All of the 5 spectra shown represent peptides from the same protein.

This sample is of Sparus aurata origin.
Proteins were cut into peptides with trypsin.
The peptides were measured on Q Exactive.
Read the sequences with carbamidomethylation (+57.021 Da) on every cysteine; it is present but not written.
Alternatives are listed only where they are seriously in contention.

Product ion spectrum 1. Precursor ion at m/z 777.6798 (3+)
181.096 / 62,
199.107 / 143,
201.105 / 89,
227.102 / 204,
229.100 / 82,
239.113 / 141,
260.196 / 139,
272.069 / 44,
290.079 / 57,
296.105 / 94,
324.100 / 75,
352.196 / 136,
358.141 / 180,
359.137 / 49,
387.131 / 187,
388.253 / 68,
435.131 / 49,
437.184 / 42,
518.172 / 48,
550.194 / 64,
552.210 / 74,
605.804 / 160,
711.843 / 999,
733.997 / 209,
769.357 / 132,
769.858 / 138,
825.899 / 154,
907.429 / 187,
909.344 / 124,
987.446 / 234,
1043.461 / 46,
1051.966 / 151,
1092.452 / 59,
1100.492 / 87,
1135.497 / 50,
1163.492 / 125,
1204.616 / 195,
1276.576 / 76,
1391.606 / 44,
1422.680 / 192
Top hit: MPECYLDPDTERDASYGALK
Match confidence: 0.99
Fragment assignments:
- 199.107: internal PE-CO
- 201.105: a2
- 227.102: internal PE
- 229.100: b2
- 260.196: y2
- 272.069: internal EC-H2O
- 290.079: internal EC
- 296.105: internal CY-CO
- 324.100: internal CY
- 358.141: b3
- 387.131: internal PEC
- 388.253: y4
- 437.184: internal CYL
- 518.172: b4
- 550.194: internal PECY
- 552.210: internal CYLD
- 605.804: y11^2+
- 711.843: y13^2+
- 733.997: y19^3+
- 769.357: y14^2+
- 769.858: y14^2+ M+1
- 825.899: y15^2+
- 907.429: y16^2+
- 909.344: b7
- 987.446: y17^2+
- 1043.461: y18-NH3^2+
- 1051.966: y18^2+
- 1100.492: y19^2+
- 1422.680: y13

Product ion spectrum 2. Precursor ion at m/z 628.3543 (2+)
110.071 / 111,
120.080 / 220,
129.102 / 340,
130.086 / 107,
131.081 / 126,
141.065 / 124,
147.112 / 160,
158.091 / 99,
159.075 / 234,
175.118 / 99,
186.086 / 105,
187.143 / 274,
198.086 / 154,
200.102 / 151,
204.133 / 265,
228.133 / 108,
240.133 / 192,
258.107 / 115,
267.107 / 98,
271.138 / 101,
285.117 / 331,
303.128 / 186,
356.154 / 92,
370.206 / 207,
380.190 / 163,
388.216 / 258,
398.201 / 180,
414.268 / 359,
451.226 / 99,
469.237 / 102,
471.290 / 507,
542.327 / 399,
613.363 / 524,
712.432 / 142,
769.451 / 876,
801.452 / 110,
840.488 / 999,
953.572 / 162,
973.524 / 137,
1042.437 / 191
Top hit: GTGSIAGVAAGPLGK
Match confidence: 0.99
Fragment assignments:
- 129.102: y1-H2O
- 130.086: y1-NH3
- 131.081: a2
- 141.065: b2-H2O
- 147.112: y1
- 159.075: b2
- 198.086: b3-H2O
- 200.102: internal AAG
- 204.133: y2
- 228.133: internal AGV
- 285.117: b4-H2O
- 303.128: b4
- 398.201: b5-H2O
- 414.268: y4
- 469.237: b6-H2O
- 471.290: y5
- 542.327: y6
- 613.363: y7
- 712.432: y8
- 769.451: y9
- 840.488: y10
- 953.572: y11

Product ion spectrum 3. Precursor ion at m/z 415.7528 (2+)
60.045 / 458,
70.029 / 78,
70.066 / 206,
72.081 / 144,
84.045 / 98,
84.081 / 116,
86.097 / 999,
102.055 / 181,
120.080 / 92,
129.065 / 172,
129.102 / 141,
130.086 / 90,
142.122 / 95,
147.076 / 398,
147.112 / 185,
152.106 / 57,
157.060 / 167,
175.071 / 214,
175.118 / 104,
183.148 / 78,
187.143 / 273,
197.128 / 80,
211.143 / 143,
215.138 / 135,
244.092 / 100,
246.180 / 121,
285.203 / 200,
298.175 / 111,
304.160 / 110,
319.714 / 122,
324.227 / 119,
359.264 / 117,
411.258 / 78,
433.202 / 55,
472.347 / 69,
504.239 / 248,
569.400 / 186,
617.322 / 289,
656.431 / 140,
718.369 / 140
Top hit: SSSPIIVK
Match confidence: 0.99
Fragment assignments:
- 60.045: a1
- 70.066: imm. P
- 72.081: imm. V
- 84.081: imm. K-NH3
- 86.097: imm. L/I
- 129.102: y1-H2O
- 130.086: y1-NH3
- 147.076: a2
- 147.112: y1
- 157.060: b2-H2O
- 175.071: b2
- 183.148: internal PI-CO
- 211.143: internal PI
- 244.092: b3-H2O
- 246.180: y2
- 285.203: y5^2+
- 298.175: internal SPI
- 319.714: y6-H2O^2+
- 324.227: internal PII
- 359.264: y3
- 411.258: internal SPII
- 472.347: y4
- 569.400: y5
- 656.431: y6
Another precursor seems to contribute: LTIAEER [z=2] - y1 175.118, b2 215.138, y2 304.160, y3 433.202, y4 504.239, y5 617.322, y6 718.369

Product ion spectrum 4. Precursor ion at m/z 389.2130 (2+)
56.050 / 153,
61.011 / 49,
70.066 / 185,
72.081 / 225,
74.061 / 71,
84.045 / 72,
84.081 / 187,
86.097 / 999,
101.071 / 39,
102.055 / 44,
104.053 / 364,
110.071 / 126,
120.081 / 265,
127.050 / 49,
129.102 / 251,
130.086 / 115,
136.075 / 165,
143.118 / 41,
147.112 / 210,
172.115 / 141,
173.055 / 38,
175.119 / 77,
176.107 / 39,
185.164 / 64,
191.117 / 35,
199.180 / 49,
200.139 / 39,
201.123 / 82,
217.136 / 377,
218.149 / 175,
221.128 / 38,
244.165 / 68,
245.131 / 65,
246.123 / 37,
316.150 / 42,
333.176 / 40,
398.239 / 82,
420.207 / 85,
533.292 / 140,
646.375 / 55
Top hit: MLLSDAK
Match confidence: 0.99
Fragment assignments:
- 84.081: imm. K-NH3
- 86.097: imm. L/I
- 104.053: imm. M
- 129.102: y1-H2O
- 130.086: y1-NH3
- 147.112: y1
- 200.139: y2-H2O
- 201.123: y2-NH3
- 217.136: a2
- 218.149: y2
- 245.131: b2
- 316.150: y3-NH3
- 333.176: y3
- 420.207: y4
- 533.292: y5
- 646.375: y6

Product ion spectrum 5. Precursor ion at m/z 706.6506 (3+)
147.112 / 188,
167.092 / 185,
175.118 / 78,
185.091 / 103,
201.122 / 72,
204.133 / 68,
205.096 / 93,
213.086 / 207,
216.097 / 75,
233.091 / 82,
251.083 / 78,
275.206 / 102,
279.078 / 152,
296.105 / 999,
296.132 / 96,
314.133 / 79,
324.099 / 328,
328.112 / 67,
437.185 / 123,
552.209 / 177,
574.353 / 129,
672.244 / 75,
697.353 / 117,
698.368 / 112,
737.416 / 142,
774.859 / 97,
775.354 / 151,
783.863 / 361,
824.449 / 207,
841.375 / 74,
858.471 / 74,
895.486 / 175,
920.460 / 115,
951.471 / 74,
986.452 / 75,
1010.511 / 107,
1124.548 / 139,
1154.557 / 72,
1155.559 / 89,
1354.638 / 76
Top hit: CYLDPDTENDASYGELKK
Match confidence: 0.99
Fragment assignments:
- 147.112: y1
- 185.091: internal DP-CO
- 213.086: internal DP
- 275.206: y2
- 296.105: a2
- 314.133: internal PDT
- 324.099: b2
- 328.112: internal DPD
- 437.185: b3
- 552.209: b4
- 574.353: y5
- 672.244: internal PDTEND
- 737.416: y6
- 774.859: y14-H2O^2+
- 775.354: y14-NH3^2+
- 783.863: y14^2+
- 824.449: y7
- 841.375: y15^2+
- 895.486: y8
- 1010.511: y9
- 1124.548: y10
- 1354.638: y12

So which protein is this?
Desmoplakin b (LOC115591463, A0A671W225).